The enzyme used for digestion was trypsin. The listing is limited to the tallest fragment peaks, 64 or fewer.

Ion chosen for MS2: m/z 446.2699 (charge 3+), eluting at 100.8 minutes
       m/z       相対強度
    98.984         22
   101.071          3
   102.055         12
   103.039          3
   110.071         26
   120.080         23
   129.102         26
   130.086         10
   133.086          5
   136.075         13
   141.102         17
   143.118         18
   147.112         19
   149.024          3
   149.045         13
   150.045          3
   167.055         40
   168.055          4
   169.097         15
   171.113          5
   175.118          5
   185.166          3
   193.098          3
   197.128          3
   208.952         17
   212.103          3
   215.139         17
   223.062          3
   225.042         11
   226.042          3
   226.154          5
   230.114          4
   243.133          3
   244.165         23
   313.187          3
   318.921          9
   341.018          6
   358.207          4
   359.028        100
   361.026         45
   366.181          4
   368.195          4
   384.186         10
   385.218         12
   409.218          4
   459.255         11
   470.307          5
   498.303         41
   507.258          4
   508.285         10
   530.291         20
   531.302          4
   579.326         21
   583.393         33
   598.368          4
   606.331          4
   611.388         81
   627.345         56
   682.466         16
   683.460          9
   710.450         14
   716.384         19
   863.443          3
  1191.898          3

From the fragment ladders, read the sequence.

Precursor neutral mass is 1335.788 Da (m/z 446.2699, charge state 3+).

For the y series, read from the C-terminus and start from water plus a proton (19.018):
y1 147.112: +128.094 = K
y2 244.165: +97.053 = P
y3 358.207: +114.042 = N
y4 459.255: +101.048 = T
y5 530.291: +71.036 = A
y6 627.345: +97.054 = P
Gap between the last y ion and the whole peptide (MH+): 709.45 = an open gap

b series (read from the N-terminus; start 1.007, a proton):
b ion 385.218: +384.211 = an open gap
b ion 498.303: +113.085 = L/I
b ion 611.388: +113.085 = L/I
b ion 710.450: +99.062 = V

These steps get as far as {384.211}LLVPATNPK, leaving the gaps open. I and L are not distinguished.

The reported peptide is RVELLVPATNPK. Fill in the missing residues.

The gap of 384.211 is RVE, calculated 384.212.
Calculated mass 1335.787 Da; observed 1335.788 Da.

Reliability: 99%
Matched peaks: imm(E) 102.055, b2-NH3++ 120.080, y1-H2O 129.102, y1-NH3 130.086, y1 147.112, y2-H2O 226.154, y2 244.165, y3 358.207, b3-NH3 368.195, int. PATN 384.186, b3 385.218, y4 459.255, a4 470.307, b4 498.303, y5 530.291, a5 583.393, b5 611.388, y6 627.345, b6 710.450